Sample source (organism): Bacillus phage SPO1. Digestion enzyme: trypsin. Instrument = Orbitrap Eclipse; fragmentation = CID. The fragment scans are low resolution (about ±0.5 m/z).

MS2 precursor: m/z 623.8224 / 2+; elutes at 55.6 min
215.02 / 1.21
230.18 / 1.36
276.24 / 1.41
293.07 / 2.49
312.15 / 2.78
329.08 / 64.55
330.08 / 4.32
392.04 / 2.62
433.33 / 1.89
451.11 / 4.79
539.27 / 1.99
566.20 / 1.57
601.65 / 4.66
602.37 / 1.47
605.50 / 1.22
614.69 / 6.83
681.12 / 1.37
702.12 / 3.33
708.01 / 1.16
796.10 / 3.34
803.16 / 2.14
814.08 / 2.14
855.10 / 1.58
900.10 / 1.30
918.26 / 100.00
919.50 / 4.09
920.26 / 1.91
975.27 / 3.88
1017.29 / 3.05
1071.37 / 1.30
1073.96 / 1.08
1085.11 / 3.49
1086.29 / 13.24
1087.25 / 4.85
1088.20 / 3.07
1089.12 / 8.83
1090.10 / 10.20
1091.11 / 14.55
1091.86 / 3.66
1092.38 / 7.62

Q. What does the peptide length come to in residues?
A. The peptide has 8 residues.

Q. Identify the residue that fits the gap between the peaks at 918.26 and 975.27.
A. Spacing 57.01 -> glycine (G), residue mass 57.02.

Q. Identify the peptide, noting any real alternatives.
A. (tmtpro)-SFYTDGPR
Posterior probability: 98%

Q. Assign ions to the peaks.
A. 329.08: y3; 392.04: b1; 702.12: b3; 803.16: b4; 918.26: b5; 975.27: b6; 614.69: precursor-H2O^2

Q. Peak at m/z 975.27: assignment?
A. What appears at m/z 975.27 is b6, namely the first 6 residues (SFYTDG), charge 1+.